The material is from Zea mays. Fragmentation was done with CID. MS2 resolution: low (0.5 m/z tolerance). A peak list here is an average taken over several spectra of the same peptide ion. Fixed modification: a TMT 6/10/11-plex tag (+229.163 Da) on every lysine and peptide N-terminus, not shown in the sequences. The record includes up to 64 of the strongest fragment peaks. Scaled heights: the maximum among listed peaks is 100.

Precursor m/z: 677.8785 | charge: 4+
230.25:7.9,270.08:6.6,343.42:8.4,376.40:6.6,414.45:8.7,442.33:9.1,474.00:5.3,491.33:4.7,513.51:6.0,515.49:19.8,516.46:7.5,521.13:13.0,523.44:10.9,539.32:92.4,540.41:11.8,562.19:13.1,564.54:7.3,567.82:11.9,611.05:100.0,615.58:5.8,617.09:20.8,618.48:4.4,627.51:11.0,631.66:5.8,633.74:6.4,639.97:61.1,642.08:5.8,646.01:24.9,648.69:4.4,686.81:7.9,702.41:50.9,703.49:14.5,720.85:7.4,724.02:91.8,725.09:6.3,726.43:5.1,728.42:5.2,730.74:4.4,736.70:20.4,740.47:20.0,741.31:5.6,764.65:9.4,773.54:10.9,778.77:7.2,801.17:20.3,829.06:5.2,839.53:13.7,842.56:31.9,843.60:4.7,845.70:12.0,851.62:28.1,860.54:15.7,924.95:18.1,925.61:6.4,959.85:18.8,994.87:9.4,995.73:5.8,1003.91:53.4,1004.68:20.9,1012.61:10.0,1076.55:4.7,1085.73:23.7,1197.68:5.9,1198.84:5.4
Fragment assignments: 442.33 -> y4 | 515.49 -> b5²⁺ | 539.32 -> y5 | 540.41 -> y5 13C | 702.41 -> y6 | 703.49 -> y6 13C | 736.70 -> b9²⁺ | 773.54 -> y7 | 801.17 -> b10²⁺ | 842.56 -> b11-H2O²⁺ or y8-H2O | 851.62 -> b11²⁺ | 860.54 -> y8 | 924.95 -> b12²⁺ | 1003.91 -> b14²⁺ | 1012.61 -> b5-NH3 | 1076.55 -> b15-H2O²⁺ | 1085.73 -> b15²⁺
Peptide call: MIPTKPM(+15.99)VVETFSAYPPLGR (80%); M(+15.99)IPTKPMVVETFSAYPPLGR (15%)
Same sequence; the site is what is uncertain.